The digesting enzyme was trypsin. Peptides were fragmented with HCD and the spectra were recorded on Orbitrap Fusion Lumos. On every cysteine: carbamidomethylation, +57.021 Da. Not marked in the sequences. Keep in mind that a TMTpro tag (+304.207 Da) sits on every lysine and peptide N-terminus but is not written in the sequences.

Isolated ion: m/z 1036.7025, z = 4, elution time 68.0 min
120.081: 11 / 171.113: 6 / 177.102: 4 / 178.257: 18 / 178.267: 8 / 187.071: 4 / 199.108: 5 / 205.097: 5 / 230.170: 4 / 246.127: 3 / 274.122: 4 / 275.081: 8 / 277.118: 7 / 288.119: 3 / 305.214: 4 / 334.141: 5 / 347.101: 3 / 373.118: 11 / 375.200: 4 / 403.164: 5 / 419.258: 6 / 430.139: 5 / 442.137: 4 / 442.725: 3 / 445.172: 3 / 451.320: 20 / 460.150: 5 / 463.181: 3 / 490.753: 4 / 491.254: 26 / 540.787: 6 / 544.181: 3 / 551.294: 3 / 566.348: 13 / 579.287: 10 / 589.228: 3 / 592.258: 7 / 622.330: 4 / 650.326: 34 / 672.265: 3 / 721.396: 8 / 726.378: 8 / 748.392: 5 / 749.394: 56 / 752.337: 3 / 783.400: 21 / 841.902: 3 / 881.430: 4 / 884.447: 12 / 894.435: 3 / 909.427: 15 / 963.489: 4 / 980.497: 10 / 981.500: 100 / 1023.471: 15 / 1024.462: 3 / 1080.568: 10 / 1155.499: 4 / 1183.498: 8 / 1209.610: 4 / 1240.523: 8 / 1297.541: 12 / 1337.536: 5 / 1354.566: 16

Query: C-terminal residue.
Lysine (K)

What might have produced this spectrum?
NCAVCNCGGGPCDSVTGECLEEGFEVPTGCDK (confidence 99%)

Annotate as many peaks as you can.
120.081 = imm(F), 171.113 = internal AV, 177.102 = internal GF-CO, 187.071 = internal GE, 199.108 = internal PT, 205.097 = internal GF, 246.127 = internal CL-CO, 274.122 = internal CL, 275.081 = internal CN, 277.118 = internal FE, 288.119 = internal TGE, 305.214 = cleaved tag, 334.141 = internal EGF, 347.101 = internal GEC, 373.118 = internal PCD, 403.164 = internal ECL, 419.258 = b1, 430.139 = internal GPCD, 442.725 = y5^2+, 451.320 = y1, 460.150 = internal PCDS, 463.181 = internal EEGF, 491.254 = y6^2+, 540.787 = y7^2+, 551.294 = a2, 566.348 = y2, 579.287 = b2, 622.330 = a3, 650.326 = b3, 721.396 = a4, 726.378 = y3, 749.394 = b4, 783.400 = y4, 881.430 = a5, 884.447 = y5, 909.427 = b5, 963.489 = y6-H2O, 981.500 = y6, 1023.471 = b6, 1080.568 = y7, 1155.499 = a7, 1183.498 = b7, 1209.610 = y8, 1240.523 = b8, 1297.541 = b9, 1337.536 = b10-NH3, 1354.566 = b10